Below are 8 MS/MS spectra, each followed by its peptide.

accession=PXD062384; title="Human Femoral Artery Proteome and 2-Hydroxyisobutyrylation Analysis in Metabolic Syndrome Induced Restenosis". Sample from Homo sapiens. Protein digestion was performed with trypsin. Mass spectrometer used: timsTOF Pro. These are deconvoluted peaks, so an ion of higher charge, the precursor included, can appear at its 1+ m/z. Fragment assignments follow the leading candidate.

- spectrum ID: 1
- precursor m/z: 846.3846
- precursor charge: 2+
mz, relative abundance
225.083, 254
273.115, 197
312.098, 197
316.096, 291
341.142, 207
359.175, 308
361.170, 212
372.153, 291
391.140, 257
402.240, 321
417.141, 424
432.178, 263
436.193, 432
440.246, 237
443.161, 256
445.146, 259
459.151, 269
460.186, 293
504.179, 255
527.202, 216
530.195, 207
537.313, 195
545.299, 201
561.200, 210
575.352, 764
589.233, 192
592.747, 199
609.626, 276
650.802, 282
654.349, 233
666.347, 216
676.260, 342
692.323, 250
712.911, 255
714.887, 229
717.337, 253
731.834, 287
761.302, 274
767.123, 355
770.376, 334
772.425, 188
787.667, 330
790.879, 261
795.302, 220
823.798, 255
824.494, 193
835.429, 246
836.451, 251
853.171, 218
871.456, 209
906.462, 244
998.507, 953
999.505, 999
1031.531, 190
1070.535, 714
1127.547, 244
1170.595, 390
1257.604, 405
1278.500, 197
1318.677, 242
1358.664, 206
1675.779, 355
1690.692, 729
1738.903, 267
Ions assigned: 316.10: b3-H2O, 361.17: internal TSTA, 417.14: b4-H2O, 504.18: b5-H2O, 575.35: y5, 676.26: b7-H2O, 835.43: y7, 998.51: y8, 999.51: y8 13C, 1170.60: y10, 1257.60: y11, 1358.66: y12
Putative IDs:
  DMSTSTAYMELSSLR (prob. 90%)
Precursor error: +0.3 ppm
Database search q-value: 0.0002
Residues whose order the peaks leave open: D1-S3, T6-A7, M9-E10, L11-R15

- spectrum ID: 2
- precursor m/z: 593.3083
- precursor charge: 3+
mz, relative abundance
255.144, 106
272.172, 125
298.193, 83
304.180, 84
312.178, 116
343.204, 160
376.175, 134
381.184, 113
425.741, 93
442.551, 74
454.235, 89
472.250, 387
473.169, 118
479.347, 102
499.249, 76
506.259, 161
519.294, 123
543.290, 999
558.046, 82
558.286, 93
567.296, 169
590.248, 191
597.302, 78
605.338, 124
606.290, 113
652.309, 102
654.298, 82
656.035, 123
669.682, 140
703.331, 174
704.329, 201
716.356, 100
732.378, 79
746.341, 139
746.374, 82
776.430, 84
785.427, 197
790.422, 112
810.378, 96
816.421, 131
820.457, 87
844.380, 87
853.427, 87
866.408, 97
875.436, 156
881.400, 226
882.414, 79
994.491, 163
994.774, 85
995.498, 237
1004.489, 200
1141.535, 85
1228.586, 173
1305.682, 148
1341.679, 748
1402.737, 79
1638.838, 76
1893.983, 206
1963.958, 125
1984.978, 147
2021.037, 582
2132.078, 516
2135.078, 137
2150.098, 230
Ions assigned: 255.14: y2-NH3, 272.17: y2, 343.20: y3, 454.24: y4-H2O, 472.25: y4, 543.29: y5, 590.25: internal PYEEA, 703.33: internal PYEEAL, 810.38: b6, 881.40: b7, 994.49: b8
Putative IDs:
  YKPYEEALLQAEAPR (prob. 99%)
Precursor error: -0.9 ppm
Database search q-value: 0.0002
Residues whose order the peaks leave open: Y1-E6, L9-Q10, P14-R15

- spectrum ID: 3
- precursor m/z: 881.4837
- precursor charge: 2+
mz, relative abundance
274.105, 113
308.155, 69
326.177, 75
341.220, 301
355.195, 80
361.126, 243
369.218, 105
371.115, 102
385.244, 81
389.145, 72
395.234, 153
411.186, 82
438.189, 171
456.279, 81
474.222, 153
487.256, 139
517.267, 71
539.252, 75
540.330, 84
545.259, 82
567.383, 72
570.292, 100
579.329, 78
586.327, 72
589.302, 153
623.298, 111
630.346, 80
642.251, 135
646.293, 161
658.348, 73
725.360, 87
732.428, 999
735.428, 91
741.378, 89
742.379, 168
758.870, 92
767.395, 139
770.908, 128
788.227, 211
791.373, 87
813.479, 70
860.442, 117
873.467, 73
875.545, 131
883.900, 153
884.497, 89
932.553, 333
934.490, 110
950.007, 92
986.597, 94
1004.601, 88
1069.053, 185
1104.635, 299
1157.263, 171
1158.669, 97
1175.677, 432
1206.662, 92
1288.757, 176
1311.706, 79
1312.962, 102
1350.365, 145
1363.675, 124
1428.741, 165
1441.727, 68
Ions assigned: 274.11: internal SEG, 369.22: internal ATVP, 474.22: b5, 579.33: y11-H2O^2, 586.33: internal PLDLF, 630.35: a7, 658.35: b7, 732.43: y6, 741.38: b8-H2O, 813.48: y7-H2O, 932.55: y8, 1104.64: y10, 1158.67: y11-NH3, 1175.68: y11, 1288.76: y12
Putative IDs:
  SSEGLLATATVPLDLFK (prob. 90%)
Precursor error: -1.8 ppm
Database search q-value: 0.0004
Residues whose order the peaks leave open: S1-L5, T8-A9, T10-V11, P12-K17

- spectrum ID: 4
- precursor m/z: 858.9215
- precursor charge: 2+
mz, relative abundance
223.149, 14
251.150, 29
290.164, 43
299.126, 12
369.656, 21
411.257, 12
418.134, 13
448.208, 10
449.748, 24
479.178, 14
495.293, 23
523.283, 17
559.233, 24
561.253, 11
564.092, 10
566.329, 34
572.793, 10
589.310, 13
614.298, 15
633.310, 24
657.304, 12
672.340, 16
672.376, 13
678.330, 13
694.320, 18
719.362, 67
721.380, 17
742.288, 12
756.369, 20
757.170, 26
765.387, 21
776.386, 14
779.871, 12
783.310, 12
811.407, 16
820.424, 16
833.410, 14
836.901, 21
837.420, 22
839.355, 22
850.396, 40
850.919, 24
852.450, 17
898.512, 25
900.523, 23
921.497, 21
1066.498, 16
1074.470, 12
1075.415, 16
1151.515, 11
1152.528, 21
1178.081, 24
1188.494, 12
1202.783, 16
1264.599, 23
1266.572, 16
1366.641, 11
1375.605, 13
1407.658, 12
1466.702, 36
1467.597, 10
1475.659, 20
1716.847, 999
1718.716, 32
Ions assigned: 251.15: b2, 566.33: b5, 719.36: y6, 820.42: y7, 1151.52: y10, 1264.60: y11, 1466.70: y13, 1716.85: precursor
Putative IDs:
  HITTISDETSEQVTR (prob. 90%)
Precursor error: -2.4 ppm
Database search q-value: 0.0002
Residues whose order the peaks leave open: H1-I2, S6-E8, S10-R15

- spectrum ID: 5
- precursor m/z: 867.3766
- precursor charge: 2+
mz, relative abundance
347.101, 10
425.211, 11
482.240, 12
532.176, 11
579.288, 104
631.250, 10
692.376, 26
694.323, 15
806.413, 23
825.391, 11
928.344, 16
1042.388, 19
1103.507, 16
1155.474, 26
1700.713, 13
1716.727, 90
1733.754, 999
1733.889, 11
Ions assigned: 347.10: b3, 425.21: y3, 482.24: y4, 532.18: b5, 579.29: y5, 631.25: b6, 692.38: y6, 694.32: y12^2, 806.41: y7, 928.34: b8, 1042.39: b9, 1103.51: y9, 1155.47: b10, 1733.75: precursor
Putative IDs:
  C(+57.02)GEGQVC(+57.02)HNLPGSYR (prob. 99%)
Precursor error: -1.3 ppm
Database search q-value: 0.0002
Residues whose order the peaks leave open: C1-E3, G4-Q5, C7-H8, S13-R15

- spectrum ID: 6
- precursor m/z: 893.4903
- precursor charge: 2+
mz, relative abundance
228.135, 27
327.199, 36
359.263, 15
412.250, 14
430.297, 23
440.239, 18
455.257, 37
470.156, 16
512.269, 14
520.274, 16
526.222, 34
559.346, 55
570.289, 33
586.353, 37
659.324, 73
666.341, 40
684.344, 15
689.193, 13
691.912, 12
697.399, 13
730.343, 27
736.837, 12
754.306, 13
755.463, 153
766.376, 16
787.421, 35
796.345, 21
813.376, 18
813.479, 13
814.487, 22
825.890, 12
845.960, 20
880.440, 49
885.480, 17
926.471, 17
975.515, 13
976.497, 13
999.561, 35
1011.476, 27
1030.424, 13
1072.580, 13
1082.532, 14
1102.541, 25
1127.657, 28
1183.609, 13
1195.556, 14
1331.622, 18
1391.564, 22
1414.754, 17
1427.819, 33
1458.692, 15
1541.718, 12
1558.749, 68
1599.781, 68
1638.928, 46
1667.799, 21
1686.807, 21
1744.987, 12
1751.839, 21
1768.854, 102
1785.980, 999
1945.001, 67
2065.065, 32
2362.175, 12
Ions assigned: 455.26: b5-H2O, 586.35: b6, 659.32: y6, 697.40: b7-NH3, 787.42: y7, 813.48: b8, 999.56: b9, 1072.58: y9, 1127.66: b10, 1183.61: y10-NH3, 1414.75: y12, 1638.93: b15, 1785.98: precursor
Putative IDs:
  KSGVTIQVWKPSVVEE (prob. 90%)
Precursor error: -0.7 ppm
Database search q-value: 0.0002
Residues whose order the peaks leave open: K1-V4, T5-I6, P11-E15

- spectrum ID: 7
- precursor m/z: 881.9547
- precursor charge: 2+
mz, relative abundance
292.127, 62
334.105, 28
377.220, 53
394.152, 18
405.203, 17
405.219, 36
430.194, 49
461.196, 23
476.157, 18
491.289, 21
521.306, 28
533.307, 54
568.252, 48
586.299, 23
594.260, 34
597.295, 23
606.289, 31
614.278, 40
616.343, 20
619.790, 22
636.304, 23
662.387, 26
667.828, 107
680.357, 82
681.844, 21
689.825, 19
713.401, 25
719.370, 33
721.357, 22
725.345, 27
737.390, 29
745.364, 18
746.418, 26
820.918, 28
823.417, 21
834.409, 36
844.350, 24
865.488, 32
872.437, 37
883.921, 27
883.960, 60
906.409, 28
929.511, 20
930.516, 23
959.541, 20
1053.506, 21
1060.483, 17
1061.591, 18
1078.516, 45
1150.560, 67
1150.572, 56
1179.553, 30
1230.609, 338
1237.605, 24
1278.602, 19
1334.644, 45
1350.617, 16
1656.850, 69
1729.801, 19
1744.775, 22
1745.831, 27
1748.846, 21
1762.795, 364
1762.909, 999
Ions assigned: 292.13: b3, 377.22: a4, 405.22: b4, 533.31: b5, 636.30: y5, 834.41: y7, 929.51: b9, 930.52: b9 13C, 1230.61: y11, 1762.91: precursor
Putative IDs:
  YAGLKPGELPTC(+57.02)ESLK (prob. 90%)
Precursor error: -1.3 ppm
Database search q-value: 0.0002
Residues whose order the peaks leave open: Y1-G3, P6-L9, P10-T11, C12-K16

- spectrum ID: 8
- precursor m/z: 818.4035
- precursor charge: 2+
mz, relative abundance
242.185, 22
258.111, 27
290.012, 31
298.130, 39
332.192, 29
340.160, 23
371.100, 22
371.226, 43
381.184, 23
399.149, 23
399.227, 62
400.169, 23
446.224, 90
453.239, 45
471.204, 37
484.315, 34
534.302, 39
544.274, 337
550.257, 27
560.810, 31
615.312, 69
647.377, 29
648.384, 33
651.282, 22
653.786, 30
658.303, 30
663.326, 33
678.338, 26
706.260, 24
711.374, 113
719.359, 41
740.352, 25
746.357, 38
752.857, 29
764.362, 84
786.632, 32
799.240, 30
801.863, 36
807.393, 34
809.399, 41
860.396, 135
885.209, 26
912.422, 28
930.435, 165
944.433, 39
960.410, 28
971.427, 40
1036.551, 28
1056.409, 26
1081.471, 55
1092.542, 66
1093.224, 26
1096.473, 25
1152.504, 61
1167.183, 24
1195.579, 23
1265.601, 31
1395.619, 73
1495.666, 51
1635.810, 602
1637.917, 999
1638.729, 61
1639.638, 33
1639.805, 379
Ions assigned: 242.19: b2, 371.23: b3, 484.32: b4, 544.27: y5, 615.31: y6, 647.38: b5, 746.36: y7, 752.86: y13-H2O^2, 809.40: precursor-H2O^2, 860.40: y8, 971.43: y9-H2O, 1092.54: b9, 1152.50: y10, 1635.81: precursor
Putative IDs:
  LKEIYENMAPGENK (prob. 99%)
Precursor error: -3.0 ppm
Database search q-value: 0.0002
Residues whose order the peaks leave open: L1-K2, P10-K14